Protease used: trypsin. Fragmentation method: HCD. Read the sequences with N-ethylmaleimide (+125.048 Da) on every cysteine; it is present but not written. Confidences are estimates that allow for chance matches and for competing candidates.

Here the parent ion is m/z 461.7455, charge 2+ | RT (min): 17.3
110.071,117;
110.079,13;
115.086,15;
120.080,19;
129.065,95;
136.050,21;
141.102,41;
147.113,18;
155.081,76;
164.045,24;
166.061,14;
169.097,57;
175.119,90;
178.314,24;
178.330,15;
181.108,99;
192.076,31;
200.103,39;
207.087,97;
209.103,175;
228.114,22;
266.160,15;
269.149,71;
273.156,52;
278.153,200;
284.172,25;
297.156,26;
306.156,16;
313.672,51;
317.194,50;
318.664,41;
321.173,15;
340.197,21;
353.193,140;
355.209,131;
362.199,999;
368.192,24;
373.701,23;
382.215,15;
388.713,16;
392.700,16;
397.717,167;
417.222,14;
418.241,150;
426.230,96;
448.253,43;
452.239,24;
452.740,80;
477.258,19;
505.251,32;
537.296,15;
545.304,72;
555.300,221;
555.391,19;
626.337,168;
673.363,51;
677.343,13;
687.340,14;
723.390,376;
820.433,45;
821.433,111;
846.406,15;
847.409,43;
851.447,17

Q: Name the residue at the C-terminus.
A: R (arginine).

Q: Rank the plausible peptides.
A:
  AGAPAHTAAR 99%

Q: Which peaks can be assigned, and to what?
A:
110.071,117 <immonium H>;
110.079,13 <?>;
115.086,15 <?>;
120.080,19 <?>;
129.065,95 <b2+>;
136.050,21 <?>;
141.102,41 <int(AP-CO)>;
147.113,18 <?>;
155.081,76 <?>;
164.045,24 <?>;
166.061,14 <?>;
169.097,57 <int(AP)>;
175.119,90 <y1+>;
178.314,24 <?>;
178.330,15 <?>;
181.108,99 <int(AH-CO)>;
192.076,31 <?>;
200.103,39 <b3+>;
207.087,97 <?>;
209.103,175 <int(AH)>;
228.114,22 <?>;
266.160,15 <?>;
269.149,71 <y5-H2O++>;
273.156,52 <?>;
278.153,200 <y5++>;
284.172,25 <?>;
297.156,26 <b4+>;
306.156,16 <int(PAH)>;
313.672,51 <y6++>;
317.194,50 <y3+>;
318.664,41 <?>;
321.173,15 <?>;
340.197,21 <a5+>;
353.193,140 <y7-H2O++>;
355.209,131 <?>;
362.199,999 <y7++>;
368.192,24 <b5+>;
373.701,23 <?>;
382.215,15 <?>;
388.713,16 <y8-H2O++>;
392.700,16 <?>;
397.717,167 <y8++>;
417.222,14 <y9-H2O++>;
418.241,150 <y4+>;
426.230,96 <y9++>;
448.253,43 <?>;
452.239,24 <?>;
452.740,80 <parent-H2O++>;
477.258,19 <a6+>;
505.251,32 <b6+>;
537.296,15 <?>;
545.304,72 <?>;
555.300,221 <y5+>;
555.391,19 <?>;
626.337,168 <y6+>;
673.363,51 <?>;
677.343,13 <b8+>;
687.340,14 <?>;
723.390,376 <y7+>;
820.433,45 <?>;
821.433,111 <?>;
846.406,15 <?>;
847.409,43 <?>;
851.447,17 <y9+>

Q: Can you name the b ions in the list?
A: b2, b3, b4, b5, b6 and b8.

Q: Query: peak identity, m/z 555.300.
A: The ion observed at m/z 555.300 is y5+. It represents the last 5 residues (HTAAR), charge 1+.